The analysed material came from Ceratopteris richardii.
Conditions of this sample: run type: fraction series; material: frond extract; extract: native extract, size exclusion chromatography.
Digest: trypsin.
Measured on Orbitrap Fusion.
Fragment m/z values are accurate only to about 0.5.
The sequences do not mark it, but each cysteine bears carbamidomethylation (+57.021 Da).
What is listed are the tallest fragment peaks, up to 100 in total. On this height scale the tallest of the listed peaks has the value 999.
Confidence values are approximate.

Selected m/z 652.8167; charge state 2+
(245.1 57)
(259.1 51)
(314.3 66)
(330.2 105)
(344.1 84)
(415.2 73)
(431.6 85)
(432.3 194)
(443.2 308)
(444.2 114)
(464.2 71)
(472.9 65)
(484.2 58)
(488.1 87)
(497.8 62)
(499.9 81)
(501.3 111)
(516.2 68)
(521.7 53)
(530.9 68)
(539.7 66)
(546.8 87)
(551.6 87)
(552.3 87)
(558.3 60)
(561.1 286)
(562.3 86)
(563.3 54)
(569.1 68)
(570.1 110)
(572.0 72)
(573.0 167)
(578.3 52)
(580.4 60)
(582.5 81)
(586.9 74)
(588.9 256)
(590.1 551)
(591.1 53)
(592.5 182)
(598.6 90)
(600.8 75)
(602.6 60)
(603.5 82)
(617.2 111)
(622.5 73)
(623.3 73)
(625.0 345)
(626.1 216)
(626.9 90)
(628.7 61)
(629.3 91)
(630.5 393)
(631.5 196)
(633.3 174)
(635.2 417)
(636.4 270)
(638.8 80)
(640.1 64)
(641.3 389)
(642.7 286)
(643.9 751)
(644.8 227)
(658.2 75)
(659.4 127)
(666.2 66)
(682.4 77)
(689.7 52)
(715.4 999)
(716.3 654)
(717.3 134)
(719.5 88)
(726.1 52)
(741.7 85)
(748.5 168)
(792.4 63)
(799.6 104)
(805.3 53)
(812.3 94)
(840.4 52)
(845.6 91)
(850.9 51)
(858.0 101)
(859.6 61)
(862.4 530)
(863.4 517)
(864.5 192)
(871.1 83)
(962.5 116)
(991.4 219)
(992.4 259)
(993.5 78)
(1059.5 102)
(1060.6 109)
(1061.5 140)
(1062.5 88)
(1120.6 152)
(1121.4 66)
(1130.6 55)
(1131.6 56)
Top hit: LAEEFGPEWAR
Chance of being right: 0.99
Chemical formula: C60H85N15O18; Theoretical neutral mass: 1303.6197 Da; Mass error: -0.7 ppm; Bonds covered: 8 of 10; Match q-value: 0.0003; Organism: Ceratopteris richardii; Neutral mass: 1303.619 Da
Marked peaks: {"432.3": "y3", "658.2": "y5", "715.4": "y6", "862.4": "y7", "991.4": "y8", "1120.6": "y9", "314.3": "b3", "443.2": "b4", "590.1": "b5", "1059.5": "b9", "1130.6": "b10", "629.3": "b6-18", "561.1": "y4 or y9^2+", "643.9": "p-18^2+", "444.2": "b4 isotope", "591.1": "b5 isotope", "1121.4": "y9 isotope"}